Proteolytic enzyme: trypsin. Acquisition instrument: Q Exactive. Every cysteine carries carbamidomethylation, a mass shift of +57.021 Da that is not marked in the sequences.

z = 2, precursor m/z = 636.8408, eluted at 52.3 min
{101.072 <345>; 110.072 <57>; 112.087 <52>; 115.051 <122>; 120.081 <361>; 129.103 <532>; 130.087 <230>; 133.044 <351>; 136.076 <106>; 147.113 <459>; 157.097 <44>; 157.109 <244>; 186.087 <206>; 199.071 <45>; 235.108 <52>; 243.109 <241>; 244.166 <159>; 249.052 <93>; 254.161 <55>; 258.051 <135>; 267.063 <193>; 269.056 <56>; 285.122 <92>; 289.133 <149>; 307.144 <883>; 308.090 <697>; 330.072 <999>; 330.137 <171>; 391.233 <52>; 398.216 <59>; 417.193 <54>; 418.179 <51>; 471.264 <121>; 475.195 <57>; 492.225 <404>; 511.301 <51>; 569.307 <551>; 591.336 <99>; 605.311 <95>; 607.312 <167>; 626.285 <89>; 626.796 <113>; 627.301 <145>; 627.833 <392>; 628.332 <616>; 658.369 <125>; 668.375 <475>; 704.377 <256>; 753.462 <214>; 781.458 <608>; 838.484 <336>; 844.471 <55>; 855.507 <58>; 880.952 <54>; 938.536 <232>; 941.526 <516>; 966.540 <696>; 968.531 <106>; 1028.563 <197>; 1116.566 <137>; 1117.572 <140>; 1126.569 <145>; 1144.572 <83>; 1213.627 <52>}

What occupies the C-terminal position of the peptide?
K, that is, lysine.

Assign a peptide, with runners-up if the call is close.
1) RPSLDVIGQCK, 99%

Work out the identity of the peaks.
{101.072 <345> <Imm-Q>; 110.072 <57> <?>; 112.087 <52> <Imm-R-NH3>; 115.051 <122> <?>; 120.081 <361> <?>; 129.103 <532> <y1-H2O>; 130.087 <230> <y1-NH3>; 133.044 <351> <Imm-C(cam)>; 136.076 <106> <?>; 147.113 <459> <y1>; 157.097 <44> <?>; 157.109 <244> <?>; 186.087 <206> <int. GQ>; 199.071 <45> <?>; 235.108 <52> <?>; 243.109 <241> <?>; 244.166 <159> <?>; 249.052 <93> <?>; 254.161 <55> <b2>; 258.051 <135> <?>; 267.063 <193> <?>; 269.056 <56> <?>; 285.122 <92> <?>; 289.133 <149> <y2-H2O>; 307.144 <883> <y2>; 308.090 <697> <?>; 330.072 <999> <?>; 330.137 <171> <?>; 391.233 <52> <b7(2+)>; 398.216 <59> <?>; 417.193 <54> <y3-H2O>; 418.179 <51> <y3-NH3>; 471.264 <121> <?>; 475.195 <57> <y4-NH3>; 492.225 <404> <y4>; 511.301 <51> <?>; 569.307 <551> <b5>; 591.336 <99> <?>; 605.311 <95> <y5>; 607.312 <167> <?>; 626.285 <89> <?>; 626.796 <113> <?>; 627.301 <145> <?>; 627.833 <392> <precursor-H2O(2+)>; 628.332 <616> <precursor-NH3(2+)>; 658.369 <125> <?>; 668.375 <475> <b6>; 704.377 <256> <y6>; 753.462 <214> <a7>; 781.458 <608> <b7>; 838.484 <336> <b8>; 844.471 <55> <?>; 855.507 <58> <?>; 880.952 <54> <?>; 938.536 <232> <?>; 941.526 <516> <?>; 966.540 <696> <b9>; 968.531 <106> <?>; 1028.563 <197> <?>; 1116.566 <137> <y10>; 1117.572 <140> <y10 M+1>; 1126.569 <145> <b10>; 1144.572 <83> <?>; 1213.627 <52> <?>}

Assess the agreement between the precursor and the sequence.
+1.1 ppm, based on a calculated m/z of 636.8401.

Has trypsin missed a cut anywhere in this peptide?
No site was missed.